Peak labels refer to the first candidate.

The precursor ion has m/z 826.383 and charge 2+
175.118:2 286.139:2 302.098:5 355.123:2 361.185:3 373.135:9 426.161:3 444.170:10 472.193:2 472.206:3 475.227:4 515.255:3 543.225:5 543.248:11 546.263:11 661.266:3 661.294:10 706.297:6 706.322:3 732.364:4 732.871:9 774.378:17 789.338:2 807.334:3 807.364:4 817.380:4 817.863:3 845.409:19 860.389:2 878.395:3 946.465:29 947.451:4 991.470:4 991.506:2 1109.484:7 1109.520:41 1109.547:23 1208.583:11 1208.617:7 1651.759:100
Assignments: 175.12 y1, 361.19 y3, 475.23 y4, 546.26 y5, 661.29 y6, 774.38 y7, 845.41 y8, 946.47 y9, 1109.52 y10, 1208.58 y11, 373.14 b4, 444.17 b5, 543.25 b6, 706.30 b7, 807.36 b8, 878.40 b9, 991.47 b10, 355.12 b4-H2O, 426.16 b5-H2O, 789.34 b8-H2O, 860.39 b9-H2O, 817.38 parent-H2O++, 817.86 parent-NH3++, 1651.76 parent, 286.14 int. DAV, 302.10 int. ADD
Top candidate: AADDAVYTALDANADR
Confidence: 0.99
PTMs: none
Chemical formula: C68H106N20O28
Bond coverage: 11 of 15

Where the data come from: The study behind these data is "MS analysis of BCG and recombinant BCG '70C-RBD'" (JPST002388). Experimental condition: organism: Mycobacterium bovis BCG; medium: Sauton medium; extract: SDS-PAGE gel band, in-gel trypsin digest. Digest: trypsin. Instrument of acquisition: TripleTOF 5600.